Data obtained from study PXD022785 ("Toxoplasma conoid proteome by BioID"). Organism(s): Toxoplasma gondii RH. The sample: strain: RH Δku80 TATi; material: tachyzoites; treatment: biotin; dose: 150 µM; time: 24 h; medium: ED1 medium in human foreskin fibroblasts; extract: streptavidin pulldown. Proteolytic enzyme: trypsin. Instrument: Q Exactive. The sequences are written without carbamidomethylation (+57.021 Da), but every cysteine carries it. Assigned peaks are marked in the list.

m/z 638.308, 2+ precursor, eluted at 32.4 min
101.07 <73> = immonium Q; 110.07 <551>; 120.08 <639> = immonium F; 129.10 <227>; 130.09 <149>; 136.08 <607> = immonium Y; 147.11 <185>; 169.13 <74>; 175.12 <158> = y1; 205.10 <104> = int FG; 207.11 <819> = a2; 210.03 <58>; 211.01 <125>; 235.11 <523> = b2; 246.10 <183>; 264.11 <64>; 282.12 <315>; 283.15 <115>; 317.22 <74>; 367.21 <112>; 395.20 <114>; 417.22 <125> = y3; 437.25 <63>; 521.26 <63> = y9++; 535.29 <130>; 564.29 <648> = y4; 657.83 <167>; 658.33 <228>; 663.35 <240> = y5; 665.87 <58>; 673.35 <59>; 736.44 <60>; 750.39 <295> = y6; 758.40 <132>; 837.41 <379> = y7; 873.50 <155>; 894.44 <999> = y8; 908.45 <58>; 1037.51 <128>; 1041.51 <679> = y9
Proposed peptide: AYFGSSVFQNR
Posterior probability: 0.99
Calculated mass: 1274.6044 Da
Cleavages seen: 8 of 10
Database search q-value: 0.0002
Source protein: Kelch motif domain-containing protein (BN1205_072700, B9QAT4)
Organism: Toxoplasma gondii
Precursor neutral mass: 1274.601 Da